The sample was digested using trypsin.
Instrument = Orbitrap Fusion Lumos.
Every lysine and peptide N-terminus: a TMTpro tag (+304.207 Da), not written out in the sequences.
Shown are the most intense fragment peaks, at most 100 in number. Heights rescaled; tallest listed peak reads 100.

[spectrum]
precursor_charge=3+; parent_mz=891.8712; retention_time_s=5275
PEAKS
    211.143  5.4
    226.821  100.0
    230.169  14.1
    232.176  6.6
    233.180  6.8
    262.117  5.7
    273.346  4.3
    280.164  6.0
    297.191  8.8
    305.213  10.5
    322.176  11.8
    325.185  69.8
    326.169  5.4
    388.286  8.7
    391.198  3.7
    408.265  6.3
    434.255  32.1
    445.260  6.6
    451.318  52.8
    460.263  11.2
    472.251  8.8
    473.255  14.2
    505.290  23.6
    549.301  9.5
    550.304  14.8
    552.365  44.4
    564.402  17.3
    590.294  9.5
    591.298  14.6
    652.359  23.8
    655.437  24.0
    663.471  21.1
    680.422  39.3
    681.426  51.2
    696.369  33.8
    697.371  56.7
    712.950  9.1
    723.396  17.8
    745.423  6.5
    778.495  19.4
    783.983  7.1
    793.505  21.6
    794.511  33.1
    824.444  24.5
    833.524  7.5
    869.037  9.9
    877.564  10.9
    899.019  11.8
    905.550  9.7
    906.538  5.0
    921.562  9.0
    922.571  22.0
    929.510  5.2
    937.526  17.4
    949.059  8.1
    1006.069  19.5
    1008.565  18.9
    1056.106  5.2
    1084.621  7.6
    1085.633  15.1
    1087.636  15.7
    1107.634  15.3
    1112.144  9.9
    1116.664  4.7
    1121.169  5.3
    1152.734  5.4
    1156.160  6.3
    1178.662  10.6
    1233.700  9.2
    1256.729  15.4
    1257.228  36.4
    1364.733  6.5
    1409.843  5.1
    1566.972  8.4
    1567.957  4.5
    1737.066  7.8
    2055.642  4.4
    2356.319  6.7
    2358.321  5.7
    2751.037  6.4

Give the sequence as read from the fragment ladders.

Taking the precursor at m/z 891.8712 with its charge of 3+, we get a neutral mass of 2672.592 Da.

y ions, from the C-terminus, starting at water plus a proton (19.018):
y1 451.318: +432.300 = K(+304.21)
y2 564.402: +113.084 = L/I
y3 663.471: +99.069 = V
y4 778.495: +115.024 = D
y5 877.564: +99.069 = V
y ion 1566.972: +689.408 = a stretch of undetermined residues
y ion 1737.066: +170.094 = maybe A + V, or G + L/I; order not shown
The last y ion falls 936.53 short of MH+, which corresponds to a stretch of undetermined residues

b series | from N-terminus | start H+ (1.007):
b1 434.255: +433.248 = E with the terminal +304.21
b2 505.290: +71.035 = A
b3 652.359: +147.069 = F
b4 723.396: +71.037 = A
b5 824.444: +101.048 = T
b6 937.526: +113.082 = L/I
b7 1008.565: +71.039 = A
b8 1107.634: +99.069 = V
b9 1178.662: +71.028 = A
b ion 1364.733: +186.071 = maybe W, or A + D, or E + G; order not shown

From b 1364.733, y 877.564 and the neutral mass: 432.31 = K(+304.21)

That gives EAFATLAVA(186.071 Da)KVDVLK; these steps do not settle the rest. I and L are not distinguished.

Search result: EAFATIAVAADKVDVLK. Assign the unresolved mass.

186.071 Da is AD, whose residues add up to 186.064.
The peptide's calculated mass is 2672.593 Da.

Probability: 99%
Fragment ions: 451.318 -> y1, 434.255 -> b1, 824.444 -> b5, 655.437 -> y6(2+), 652.359 -> b3, 505.290 -> b2, 663.471 -> y3, 1006.069 -> b14(2+), 778.495 -> y4, 1008.565 -> b7, 723.396 -> b4, 937.526 -> b6, 564.402 -> y2, 1107.634 -> b8, 899.019 -> b12(2+), 877.564 -> y5, 1178.662 -> b9, 305.213 -> tag ion, 869.037 -> y11(2+), 1112.144 -> b16(2+), 712.950 -> y7(2+), 1566.972 -> y9, 1737.066 -> y11, 833.524 -> y10(2+), 783.983 -> y9(2+), 1364.733 -> b11, 391.198 -> internal AFAT